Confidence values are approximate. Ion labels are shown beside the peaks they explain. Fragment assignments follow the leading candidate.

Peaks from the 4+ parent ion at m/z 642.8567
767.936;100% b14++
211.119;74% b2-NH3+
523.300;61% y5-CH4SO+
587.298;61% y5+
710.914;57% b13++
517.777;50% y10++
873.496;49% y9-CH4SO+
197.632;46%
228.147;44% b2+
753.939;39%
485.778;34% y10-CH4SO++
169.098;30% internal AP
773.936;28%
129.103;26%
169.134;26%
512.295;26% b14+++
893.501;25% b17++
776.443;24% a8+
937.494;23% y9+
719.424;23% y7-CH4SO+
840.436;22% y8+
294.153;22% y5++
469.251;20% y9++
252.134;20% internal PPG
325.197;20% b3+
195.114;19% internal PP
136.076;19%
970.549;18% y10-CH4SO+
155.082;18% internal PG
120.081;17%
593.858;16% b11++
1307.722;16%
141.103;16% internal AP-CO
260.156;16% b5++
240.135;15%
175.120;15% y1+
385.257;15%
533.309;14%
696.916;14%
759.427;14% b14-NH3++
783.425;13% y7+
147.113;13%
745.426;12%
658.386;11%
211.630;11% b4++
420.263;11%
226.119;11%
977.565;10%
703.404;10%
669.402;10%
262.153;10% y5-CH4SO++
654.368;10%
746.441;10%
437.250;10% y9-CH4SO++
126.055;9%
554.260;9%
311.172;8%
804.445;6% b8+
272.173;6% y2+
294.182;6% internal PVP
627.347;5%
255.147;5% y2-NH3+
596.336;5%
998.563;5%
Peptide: ARPPPPSTLLRPHNPPGPVPM[+15.9949]APR
How sure: 98%
Chemical formula: C115H186N36O29S
Calculated mass: 2567.3907 Da
Precursor error: +2.7 ppm
Share of listed intensity explained: 70%
Source protein: Zinc finger protein 48 (ZNF48, Q96MX3)
Location: 506-529
Species: Homo sapiens
Observed mass: 2567.398 Da

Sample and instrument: Sample from Homo sapiens. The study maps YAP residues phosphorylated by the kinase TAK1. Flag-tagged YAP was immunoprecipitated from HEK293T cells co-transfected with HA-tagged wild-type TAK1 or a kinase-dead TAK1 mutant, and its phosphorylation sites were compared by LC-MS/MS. Sample details: strain: HEK293T; material: cells; genotype: Flag-YAP with HA-TAK1 overexpression; extract: anti-Flag immunoprecipitate (YAP). enzyme=trypsin. The spectra come from LTQ Orbitrap Elite, and fragmentation was by HCD.